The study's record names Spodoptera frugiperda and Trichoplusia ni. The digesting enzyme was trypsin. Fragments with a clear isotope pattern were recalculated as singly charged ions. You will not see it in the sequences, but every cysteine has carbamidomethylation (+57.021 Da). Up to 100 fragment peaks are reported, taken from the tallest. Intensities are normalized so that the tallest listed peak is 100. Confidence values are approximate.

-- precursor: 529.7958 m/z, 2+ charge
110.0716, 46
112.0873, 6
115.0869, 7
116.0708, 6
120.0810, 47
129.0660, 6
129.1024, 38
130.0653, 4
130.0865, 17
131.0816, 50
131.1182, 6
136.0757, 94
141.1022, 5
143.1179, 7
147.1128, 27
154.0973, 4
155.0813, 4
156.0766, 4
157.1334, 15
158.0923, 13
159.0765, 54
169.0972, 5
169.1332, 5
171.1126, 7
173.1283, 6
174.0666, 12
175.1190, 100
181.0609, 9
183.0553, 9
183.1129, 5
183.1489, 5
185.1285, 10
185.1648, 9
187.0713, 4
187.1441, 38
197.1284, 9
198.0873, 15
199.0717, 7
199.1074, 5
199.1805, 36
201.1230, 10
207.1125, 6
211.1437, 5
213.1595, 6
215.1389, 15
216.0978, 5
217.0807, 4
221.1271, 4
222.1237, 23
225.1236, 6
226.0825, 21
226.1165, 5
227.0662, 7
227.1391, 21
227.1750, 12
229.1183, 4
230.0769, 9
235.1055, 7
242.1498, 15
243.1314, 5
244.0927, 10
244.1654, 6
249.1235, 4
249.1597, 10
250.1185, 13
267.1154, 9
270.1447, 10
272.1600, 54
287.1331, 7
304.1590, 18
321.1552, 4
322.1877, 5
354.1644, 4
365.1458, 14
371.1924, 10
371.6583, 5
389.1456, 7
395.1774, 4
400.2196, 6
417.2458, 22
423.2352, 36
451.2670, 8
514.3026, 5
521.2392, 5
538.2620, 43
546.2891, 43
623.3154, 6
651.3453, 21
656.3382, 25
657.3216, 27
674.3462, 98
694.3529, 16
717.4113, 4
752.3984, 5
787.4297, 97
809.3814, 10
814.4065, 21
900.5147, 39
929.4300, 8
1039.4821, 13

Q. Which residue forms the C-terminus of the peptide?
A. R (arginine).

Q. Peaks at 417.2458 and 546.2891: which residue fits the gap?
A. The peaks are 129.0433 apart, matching glutamate (E) with residue mass 129.0426.

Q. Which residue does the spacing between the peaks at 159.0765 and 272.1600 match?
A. Measured gap 113.0835 versus residue mass 113.0841: a match to leucine or isoleucine (L/I).

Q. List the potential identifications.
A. SALLQEIER
Certainty: secure
Could also be: -

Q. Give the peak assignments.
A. 175.1190 y1 +R; 304.1590 y2 +E; 417.2458 y3 +I; 546.2891 y4 +E; 674.3462 y5 +Q; 787.4297 y6 +L; 900.5147 y7 +L; 159.0765 b2 +SA; 272.1600 b3 +L; 158.0923 y1-NH3; 287.1331 y2-NH3; 400.2196 y3-NH3; 656.3382 y5-H2O; 657.3216 y5-NH3; 131.0816 a2; 244.1654 a3; 371.1924 int. LQE; 112.0873 immonium R-NH3

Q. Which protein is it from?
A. Protein salvador homolog 1 isoform X1 (LOC118275688, A0A2H1WYP9, Spodoptera frugiperda), residues 385 to 393 (shared; other genes: 1).

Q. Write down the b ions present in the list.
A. b2 and b3.

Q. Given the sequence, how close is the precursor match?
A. The mass error is +0.3 ppm, as the calculated m/z is 529.7957.